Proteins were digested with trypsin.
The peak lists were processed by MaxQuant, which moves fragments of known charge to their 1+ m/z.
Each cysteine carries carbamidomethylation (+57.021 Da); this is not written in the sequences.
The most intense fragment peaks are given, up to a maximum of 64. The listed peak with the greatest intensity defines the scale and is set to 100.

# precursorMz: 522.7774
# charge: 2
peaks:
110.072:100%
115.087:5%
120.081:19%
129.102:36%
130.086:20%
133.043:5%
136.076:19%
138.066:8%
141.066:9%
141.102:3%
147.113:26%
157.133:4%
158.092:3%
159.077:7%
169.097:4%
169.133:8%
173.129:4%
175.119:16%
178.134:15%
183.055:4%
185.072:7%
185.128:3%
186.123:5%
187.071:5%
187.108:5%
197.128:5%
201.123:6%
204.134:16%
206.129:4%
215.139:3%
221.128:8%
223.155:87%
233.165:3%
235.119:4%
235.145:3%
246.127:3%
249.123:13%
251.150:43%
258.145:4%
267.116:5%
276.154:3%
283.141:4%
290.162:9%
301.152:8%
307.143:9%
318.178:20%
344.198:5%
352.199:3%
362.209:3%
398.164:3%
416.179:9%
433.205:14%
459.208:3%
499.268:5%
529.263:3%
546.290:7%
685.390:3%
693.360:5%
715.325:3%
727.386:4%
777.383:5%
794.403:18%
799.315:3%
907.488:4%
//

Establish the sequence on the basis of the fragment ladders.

Converting the precursor at m/z 522.7774 (2+) to neutral mass gives 1043.540 Da.

y series read C-terminus first; origin at water plus a proton (19.018):
y1 147.113: +128.095 = K
y2 204.134: +57.021 = G
y3 318.178: +114.044 = N
y4 433.205: +115.027 = D
y5 546.290: +113.085 = L/I
y6 693.360: +147.070 = F
y7 794.403: +101.043 = T
y8 907.488: +113.085 = L/I
Mass difference, last y ion to MH+: 137.06 = H

b-ion ladder, read starting at the N-terminus, from a single proton (1.007):
b2 251.150: +250.143 = a gap, perhaps H + L/I
b3 352.199: +101.049 = T
b4 499.268: +147.069 = F
b6 727.386: +228.118 = a gap, perhaps D + L/I, or E + V
Whole peptide (MH+, less water) minus the last b ion: 299.15 = a gap, perhaps L/I + W

The matched peptide is HITFIDNGK, calculated mass 1043.540 Da. Telling L from I takes more than these masses.

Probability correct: 0.99
Matched peaks:
m/z 147.11: y1
m/z 204.13: y2
m/z 318.18: y3
m/z 433.21: y4
m/z 546.29: y5
m/z 693.36: y6
m/z 794.40: y7
m/z 907.49: y8
m/z 251.15: b2
m/z 352.20: b3
m/z 499.27: b4
m/z 727.39: b6
m/z 129.10: y1-18
m/z 130.09: y1-17
m/z 186.12: y2-18
m/z 187.11: y2-17
m/z 301.15: y3-17
m/z 416.18: y4-17
m/z 529.26: y5-17
m/z 777.38: y7-17
m/z 223.16: a2
m/z 197.13: int(IT-18)
m/z 215.14: int(IT)
m/z 221.13: int(TF-28)
m/z 249.12: int(TF)
m/z 344.20: int(ITF-18)
m/z 362.21: int(ITF)
m/z 110.07: imm(H)
m/z 120.08: imm(F)